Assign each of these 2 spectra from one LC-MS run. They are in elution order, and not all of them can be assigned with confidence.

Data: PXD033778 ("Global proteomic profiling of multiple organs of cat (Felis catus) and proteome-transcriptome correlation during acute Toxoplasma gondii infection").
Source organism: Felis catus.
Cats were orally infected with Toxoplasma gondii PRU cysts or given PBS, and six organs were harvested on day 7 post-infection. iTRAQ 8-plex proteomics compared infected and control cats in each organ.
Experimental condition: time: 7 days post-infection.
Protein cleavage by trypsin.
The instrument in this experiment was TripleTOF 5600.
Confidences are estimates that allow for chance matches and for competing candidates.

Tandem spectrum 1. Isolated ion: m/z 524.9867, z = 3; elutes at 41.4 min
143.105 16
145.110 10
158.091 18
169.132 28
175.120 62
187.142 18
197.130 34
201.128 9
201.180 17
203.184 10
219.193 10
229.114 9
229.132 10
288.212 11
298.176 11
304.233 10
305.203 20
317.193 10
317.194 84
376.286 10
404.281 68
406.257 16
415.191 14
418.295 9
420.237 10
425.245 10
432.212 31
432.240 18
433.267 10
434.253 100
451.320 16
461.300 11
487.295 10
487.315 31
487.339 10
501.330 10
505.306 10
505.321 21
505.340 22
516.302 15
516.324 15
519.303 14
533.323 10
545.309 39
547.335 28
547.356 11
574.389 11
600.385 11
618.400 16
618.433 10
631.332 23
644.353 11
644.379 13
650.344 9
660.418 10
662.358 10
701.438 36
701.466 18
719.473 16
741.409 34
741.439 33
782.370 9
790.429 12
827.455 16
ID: no peptide assigned

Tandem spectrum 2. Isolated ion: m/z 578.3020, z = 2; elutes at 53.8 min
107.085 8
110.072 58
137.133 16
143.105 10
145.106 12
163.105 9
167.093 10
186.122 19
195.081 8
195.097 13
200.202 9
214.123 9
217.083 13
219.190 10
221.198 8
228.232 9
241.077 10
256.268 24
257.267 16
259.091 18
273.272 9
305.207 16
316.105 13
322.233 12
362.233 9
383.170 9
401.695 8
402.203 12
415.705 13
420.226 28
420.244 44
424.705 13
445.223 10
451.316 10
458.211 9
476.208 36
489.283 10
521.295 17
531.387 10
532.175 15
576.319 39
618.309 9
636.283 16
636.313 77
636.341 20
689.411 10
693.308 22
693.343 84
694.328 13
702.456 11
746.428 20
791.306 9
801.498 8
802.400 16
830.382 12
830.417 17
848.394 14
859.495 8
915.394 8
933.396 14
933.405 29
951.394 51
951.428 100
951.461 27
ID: not identified